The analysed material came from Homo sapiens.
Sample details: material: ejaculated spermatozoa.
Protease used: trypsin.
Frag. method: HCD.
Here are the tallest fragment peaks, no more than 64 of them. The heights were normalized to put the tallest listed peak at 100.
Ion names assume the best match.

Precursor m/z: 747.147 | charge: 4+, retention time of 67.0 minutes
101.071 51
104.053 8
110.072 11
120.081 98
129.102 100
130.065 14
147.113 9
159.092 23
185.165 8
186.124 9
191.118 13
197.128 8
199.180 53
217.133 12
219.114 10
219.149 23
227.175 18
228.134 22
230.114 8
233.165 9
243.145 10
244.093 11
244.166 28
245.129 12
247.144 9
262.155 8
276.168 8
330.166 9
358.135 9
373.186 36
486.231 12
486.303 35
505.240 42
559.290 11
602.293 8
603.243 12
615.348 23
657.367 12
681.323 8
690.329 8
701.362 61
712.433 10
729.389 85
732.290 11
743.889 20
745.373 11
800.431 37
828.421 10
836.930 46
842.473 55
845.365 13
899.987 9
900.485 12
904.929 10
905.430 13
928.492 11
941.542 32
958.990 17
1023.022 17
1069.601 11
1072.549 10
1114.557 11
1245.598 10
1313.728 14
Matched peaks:
* 147.113 = y1 +K
* 244.166 = y2 +P
* 486.303 = y5 +GGK
* 615.348 = y6 +E
* 729.389 = y7 +N
* 842.473 = y8 +I
* 941.542 = y9 +V
* 1069.601 = y10 +Q
* 1313.728 = y12 +PF
* 657.367 = y12++
* 276.168 = b2 +KF
* 505.240 = b4 +ND
* 602.293 = b5 +P
* 701.362 = b6 +V
* 800.431 = b7 +V
* 928.492 = b8 +Q
* 1114.557 = b10 +AD
* 1245.598 = b11 +M
* 743.889 = b13++ +KL
* 836.930 = b14++ +W
* 958.990 = b16++ +PF
* 1023.022 = b17++ +Q
* 1072.549 = b18++ +V
* 129.102 = y1-H2O
* 373.186 = b3-NH3
* 828.421 = b14-NH3++
* 186.124 = int(GK)
* 197.128 = int(PV)
* 217.133 = int(PF-CO)
* 228.134 = int(VQ)
* 243.145 = int(GGK)
* 244.093 = int(NE)
* 245.129 = int(PF)
* 358.135 = int(NEGG)
* 101.071 = Q immonium
* 104.053 = M immonium
* 120.081 = F immonium
* 159.092 = W immonium
Peptide call: KFNDPVVQADMKLWPFQVINEGGKPK
Estimated confidence: high, 99%
Modified residues: none; Calculated mass: 2984.5582 Da; Bond coverage: 18 of 25; Organism: Homo sapiens; Order taken from the database: K1-F2, N3-D4, A9-D10, K12-L13, P15-F16, G22-K24